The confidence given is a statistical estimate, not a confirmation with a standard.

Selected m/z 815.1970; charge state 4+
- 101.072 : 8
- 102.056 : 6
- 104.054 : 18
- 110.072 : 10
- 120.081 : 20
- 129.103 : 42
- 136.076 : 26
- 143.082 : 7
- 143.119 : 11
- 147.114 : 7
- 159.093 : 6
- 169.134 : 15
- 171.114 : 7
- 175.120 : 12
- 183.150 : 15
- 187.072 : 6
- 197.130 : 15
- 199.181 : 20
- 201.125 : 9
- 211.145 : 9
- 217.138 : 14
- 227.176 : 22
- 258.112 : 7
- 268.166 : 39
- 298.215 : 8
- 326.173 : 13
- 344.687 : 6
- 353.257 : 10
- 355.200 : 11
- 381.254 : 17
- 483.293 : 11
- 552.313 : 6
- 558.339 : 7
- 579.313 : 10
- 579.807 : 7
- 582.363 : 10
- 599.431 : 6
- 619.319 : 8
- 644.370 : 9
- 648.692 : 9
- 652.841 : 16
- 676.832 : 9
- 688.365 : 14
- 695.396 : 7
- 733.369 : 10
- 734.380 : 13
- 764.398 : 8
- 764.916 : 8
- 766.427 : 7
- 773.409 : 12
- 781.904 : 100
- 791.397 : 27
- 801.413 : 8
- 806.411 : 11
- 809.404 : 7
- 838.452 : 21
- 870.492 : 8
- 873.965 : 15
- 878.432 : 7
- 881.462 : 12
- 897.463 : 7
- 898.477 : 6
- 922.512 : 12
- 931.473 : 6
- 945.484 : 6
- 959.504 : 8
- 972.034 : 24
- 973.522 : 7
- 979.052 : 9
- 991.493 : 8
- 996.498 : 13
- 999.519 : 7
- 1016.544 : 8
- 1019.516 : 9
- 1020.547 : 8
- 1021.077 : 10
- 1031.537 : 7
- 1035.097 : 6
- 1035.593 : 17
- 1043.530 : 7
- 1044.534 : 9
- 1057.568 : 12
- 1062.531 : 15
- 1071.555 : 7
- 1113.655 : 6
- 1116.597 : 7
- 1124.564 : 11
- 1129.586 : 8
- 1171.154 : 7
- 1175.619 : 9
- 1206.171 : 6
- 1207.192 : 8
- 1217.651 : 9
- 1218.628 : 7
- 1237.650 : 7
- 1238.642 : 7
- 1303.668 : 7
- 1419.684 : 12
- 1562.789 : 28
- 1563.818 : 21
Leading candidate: LLATLESIASGTASPVAIPLDLQDDAHAALQR
Certainty: 0.99
Also possible: nothing close
Calculated monoisotopic mass: 3256.7303 Da
Mass error: +8.8 ppm
Intensity explained: 39%
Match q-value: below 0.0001
Order taken from the database: T4-I8, A9-S14, P15-V16, A28-Q31
Peak assignments: 175.120 y1+, 558.339 y5+, 695.396 y6+, 766.427 y7+, 881.462 y8+, 996.498 y9+, 1124.564 y10+, 1237.650 y11+, 619.319 y11++, 676.832 y12++, 733.369 y13++, 1562.789 y14+, 781.904 y14++, 838.452 y15++, 873.965 y16++, 972.034 y18++, 806.411 y24+++, 227.176 b2+, 298.215 b3+, 1563.818 y31-H2O++, 381.254 b4-H2O+, 199.181 a2+, 268.166 internal-PVA, 326.173 internal-PLD, 355.200 internal-ASPV, 101.072 imm(Q), 102.056 imm(E), 110.072 imm(H)

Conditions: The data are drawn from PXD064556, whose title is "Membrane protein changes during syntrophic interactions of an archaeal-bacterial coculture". The study covers Nitratidesulfovibrio vulgaris str. Hildenborough and Methanococcus maripaludis S2. Conditions of this sample: material: whole cells; medium: CCMA medium, anaerobic, 37 °C; time: stationary phase. Proteolytic enzyme: trypsin. The fragmentation method was HCD, and the measurements were made on Orbitrap Exploris 480.